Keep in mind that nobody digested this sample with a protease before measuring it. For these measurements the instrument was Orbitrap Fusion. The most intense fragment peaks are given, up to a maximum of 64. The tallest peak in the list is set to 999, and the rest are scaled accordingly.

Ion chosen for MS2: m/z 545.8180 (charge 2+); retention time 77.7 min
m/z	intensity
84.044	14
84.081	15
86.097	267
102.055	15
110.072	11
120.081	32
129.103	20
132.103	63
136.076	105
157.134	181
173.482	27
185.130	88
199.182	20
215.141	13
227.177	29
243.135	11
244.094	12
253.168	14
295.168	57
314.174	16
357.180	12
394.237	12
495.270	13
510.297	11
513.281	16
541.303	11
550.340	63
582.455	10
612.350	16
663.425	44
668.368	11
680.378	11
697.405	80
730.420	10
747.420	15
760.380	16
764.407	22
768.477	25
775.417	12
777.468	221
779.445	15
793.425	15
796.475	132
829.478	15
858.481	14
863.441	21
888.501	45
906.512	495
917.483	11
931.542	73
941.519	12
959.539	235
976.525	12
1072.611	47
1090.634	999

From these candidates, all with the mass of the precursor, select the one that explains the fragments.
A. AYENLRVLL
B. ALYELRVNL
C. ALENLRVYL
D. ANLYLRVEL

Pick C, ALENLRVYL.

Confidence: almost certain
Fragment ions: 132.103 = y1, 295.168 = y2, 394.237 = y3, 550.340 = y4, 663.425 = y5, 777.468 = y6, 906.512 = y7, 510.297 = y8^2, 185.130 = b2, 314.174 = b3, 541.303 = b5, 697.405 = b6, 796.475 = b7, 959.539 = b8, 888.501 = y7-18, 680.378 = b6-17, 779.445 = b7-17, 157.134 = a2, 768.477 = a7, 931.542 = a8, 1090.634 = p, 215.141 = int(LE-28), 243.135 = int(LE), 244.094 = int(EN), 357.180 = int(LEN), 513.281 = int(ENLR), 84.044 = Imm-E-18, 86.097 = Imm-L/I, 102.055 = Imm-E, 136.076 = Imm-Y